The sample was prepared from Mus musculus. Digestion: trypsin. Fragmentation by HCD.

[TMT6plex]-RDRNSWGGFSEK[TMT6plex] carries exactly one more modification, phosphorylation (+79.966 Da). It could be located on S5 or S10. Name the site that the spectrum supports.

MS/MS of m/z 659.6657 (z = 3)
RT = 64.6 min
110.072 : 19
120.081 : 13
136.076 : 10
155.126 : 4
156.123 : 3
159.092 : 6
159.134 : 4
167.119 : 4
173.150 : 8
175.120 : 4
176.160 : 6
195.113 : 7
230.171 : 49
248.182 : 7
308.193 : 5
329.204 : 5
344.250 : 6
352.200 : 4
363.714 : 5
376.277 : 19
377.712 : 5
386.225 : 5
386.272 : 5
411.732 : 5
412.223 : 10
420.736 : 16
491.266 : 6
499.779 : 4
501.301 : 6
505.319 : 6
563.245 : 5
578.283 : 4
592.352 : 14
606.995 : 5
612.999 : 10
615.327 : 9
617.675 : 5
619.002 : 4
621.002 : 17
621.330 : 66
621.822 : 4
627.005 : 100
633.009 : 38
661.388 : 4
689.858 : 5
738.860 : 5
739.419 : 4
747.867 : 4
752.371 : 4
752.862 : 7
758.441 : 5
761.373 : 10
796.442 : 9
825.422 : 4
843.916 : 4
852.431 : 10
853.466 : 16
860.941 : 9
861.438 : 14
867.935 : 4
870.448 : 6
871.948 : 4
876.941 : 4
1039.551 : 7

Judged by y3 at 592.352, y5 at 796.442 and y6 at 853.466, the fit is to S5 and not to S10. Site = S5; peptide = [TMT6plex]-RDRNS[Phospho]WGGFSEK[TMT6plex].

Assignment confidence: firm
Peak labels: imm F at 120.081 | imm W at 159.092 | cleaved tag at 230.171 | b3^2 at 329.204 | y1 at 376.277 | b4-17^2 at 377.712 | b4^2 at 386.225 | b1 at 386.272 | b5-98^2 at 420.736 | b2 at 501.301 | y2 at 505.319 | y3 at 592.352 | precursor-98^3 at 627.005 | y10-98^2 at 689.858 | y4 at 739.419 | b11-98^2 at 752.371 | y5 at 796.442 | y6 at 853.466 | y7 at 1039.551